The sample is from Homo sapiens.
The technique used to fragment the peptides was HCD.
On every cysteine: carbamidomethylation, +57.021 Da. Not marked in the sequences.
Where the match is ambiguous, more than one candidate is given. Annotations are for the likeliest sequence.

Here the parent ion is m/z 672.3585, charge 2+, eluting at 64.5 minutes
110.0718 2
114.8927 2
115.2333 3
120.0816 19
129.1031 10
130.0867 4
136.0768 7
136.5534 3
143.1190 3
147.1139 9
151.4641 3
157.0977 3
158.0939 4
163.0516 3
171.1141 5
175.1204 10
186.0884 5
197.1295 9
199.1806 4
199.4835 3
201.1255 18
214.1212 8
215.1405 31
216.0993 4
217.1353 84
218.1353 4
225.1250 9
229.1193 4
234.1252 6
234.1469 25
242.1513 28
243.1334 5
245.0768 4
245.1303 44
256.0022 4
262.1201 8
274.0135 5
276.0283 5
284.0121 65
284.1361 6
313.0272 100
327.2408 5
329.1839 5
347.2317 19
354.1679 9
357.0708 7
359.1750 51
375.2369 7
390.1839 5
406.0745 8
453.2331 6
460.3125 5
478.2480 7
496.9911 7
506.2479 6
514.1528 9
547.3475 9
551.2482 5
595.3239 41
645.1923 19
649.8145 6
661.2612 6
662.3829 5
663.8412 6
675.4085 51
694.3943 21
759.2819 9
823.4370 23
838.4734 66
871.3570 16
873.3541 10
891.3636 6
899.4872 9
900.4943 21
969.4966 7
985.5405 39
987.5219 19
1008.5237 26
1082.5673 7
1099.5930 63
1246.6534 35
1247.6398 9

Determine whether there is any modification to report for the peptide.
No modifications to list.

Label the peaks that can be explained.
  147.1139 y1+ +K
  234.1469 y2+ +S
  347.2317 y3+ +L
  460.3125 y4+ +L
  547.3475 y5+ +S
  675.4085 y7+ +GA
  838.4734 y8+ +Y
  985.5405 y9+ +F
  1099.5930 y10+ +N
  1246.6534 y11+ +F
  245.1303 b2+ +PF
  359.1750 b3+ +N
  506.2479 b4+ +F
  129.1031 y1-H2O+
  130.0867 y1-NH3+
  1082.5673 y10-NH3+
  217.1353 a2+
  478.2480 a4+
  663.8412 prec-NH3++
  201.1255 int. SL
  216.0993 int. GAS
  234.1252 int. FN-CO
  262.1201 int. FN
  329.1839 int. GASL
  120.0816 imm. F
  136.0768 imm. Y

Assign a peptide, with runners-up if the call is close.
PFNFYGASLLSK, probability 99%